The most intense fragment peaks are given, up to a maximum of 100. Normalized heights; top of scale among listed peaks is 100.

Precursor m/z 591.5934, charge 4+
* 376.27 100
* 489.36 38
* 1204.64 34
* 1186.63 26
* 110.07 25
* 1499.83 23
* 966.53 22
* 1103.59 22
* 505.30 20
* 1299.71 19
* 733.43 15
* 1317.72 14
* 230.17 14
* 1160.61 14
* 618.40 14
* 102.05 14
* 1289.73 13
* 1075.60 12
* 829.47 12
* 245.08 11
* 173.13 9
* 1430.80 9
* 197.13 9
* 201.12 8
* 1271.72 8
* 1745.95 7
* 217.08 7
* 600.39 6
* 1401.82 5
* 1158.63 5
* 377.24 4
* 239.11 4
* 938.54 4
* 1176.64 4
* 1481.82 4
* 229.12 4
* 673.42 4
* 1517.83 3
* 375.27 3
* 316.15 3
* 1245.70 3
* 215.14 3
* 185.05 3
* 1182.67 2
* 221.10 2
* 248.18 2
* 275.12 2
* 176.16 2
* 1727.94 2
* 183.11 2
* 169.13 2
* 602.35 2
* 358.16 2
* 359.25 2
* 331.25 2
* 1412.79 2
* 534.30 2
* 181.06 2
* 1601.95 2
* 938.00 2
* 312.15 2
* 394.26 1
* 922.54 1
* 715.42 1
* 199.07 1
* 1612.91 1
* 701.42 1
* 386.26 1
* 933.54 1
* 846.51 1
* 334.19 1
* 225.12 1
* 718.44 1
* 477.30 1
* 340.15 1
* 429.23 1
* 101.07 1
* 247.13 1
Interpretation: (tmt)-FQPVQHHTILSLDEIK(tmt) (confidence 0.99)
Elemental formula: C103[13C]8H177N25[15N]2O29
Calculated monoisotopic mass: 2362.3415 Da
Backbone bonds with an ion: 15 of 15
Observed mass: 2362.344 Da
Order not shown by the fragments: none
Peak annotations: 376.27 y1, 489.36 y2, 618.40 y3, 733.43 y4, 846.51 y5, 933.54 y6, 377.24 b1, 505.30 b2, 602.35 b3, 701.42 b4, 829.47 b5, 966.53 b6, 1103.59 b7, 1204.64 b8, 1317.72 b9, 1430.80 b10, 1517.83 b11, 1745.95 b13, 938.00 b14²⁺, 359.25 y1-NH3, 600.39 y3-H2O, 715.42 y4-H2O, 1186.63 b8-H2O, 1299.71 b9-H2O, 1412.79 b10-H2O, 1499.83 b11-H2O, 1612.91 b12-H2O, 1727.94 b13-H2O, 477.30 a2, 673.42 a4, 938.54 a6, 1075.60 a7, 1176.64 a8, 1289.73 a9, 169.13 internal PV-CO, 173.13 internal LS-CO, 183.11 internal LS-H2O, 197.13 internal PV, 201.12 internal LS, 215.14 internal TI, 217.08 internal DE-CO, 221.10 internal HT-H2O, 229.12 internal LD, 239.11 internal HT, 245.08 internal DE, 247.13 internal HH-CO, 275.12 internal HH, 316.15 internal SLD, 340.15 internal LDE-H2O, 358.16 internal LDE, 429.23 internal LSLD, 101.07 Q immonium, 102.05 E immonium, 110.07 H immonium, 230.17 whole tag

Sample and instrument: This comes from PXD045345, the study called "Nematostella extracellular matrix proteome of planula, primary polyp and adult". Organism(s): Nematostella vectensis. Digestion was done with trypsin. Spectra from Q Exactive.